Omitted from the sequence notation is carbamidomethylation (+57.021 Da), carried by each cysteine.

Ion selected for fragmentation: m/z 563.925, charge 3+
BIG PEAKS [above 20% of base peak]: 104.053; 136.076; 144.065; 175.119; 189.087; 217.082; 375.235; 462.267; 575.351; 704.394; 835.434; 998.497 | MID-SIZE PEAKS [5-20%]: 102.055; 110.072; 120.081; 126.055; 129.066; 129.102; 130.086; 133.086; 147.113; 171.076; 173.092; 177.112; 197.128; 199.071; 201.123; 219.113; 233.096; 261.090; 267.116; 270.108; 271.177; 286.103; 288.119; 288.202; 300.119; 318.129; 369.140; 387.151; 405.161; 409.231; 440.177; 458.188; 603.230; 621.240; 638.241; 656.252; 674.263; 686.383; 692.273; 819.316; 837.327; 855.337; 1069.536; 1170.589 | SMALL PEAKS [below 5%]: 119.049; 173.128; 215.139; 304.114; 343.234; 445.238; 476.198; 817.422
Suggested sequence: DTSTDTAYMELSSLR - 99%
PTMs: none
Formula: C69H112N18O29S
Calculated mass: 1688.7563 Da
Explained intensity: 80%
Bond coverage: 13 of 14
Residues the ladder does not order: D1-T2
Interpreted peaks:
mz,ion
175.12,y1
288.20,y2
375.24,y3
462.27,y4
575.35,y5
704.39,y6
835.43,y7
998.50,y8
1069.54,y9
1170.59,y10
217.08,b2
304.11,b3
405.16,b4
621.24,b6
692.27,b7
855.34,b8
271.18,y2-NH3
445.24,y4-NH3
686.38,y6-H2O
817.42,y7-H2O
199.07,b2-H2O
286.10,b3-H2O
387.15,b4-H2O
603.23,b6-H2O
674.26,b7-H2O
837.33,b8-H2O
189.09,a2
173.09,int. TA
173.13,int. LS-CO
201.12,int. LS
233.10,int. ME-CO
261.09,int. ME
270.11,int. DTA-H2O
288.12,int. DTA
300.12,int. TDT-H2O
318.13,int. TDT
102.06,immonium E
104.05,immonium M
136.08,immonium Y

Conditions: Organism(s): Homo sapiens. Fragmentation mode: HCD.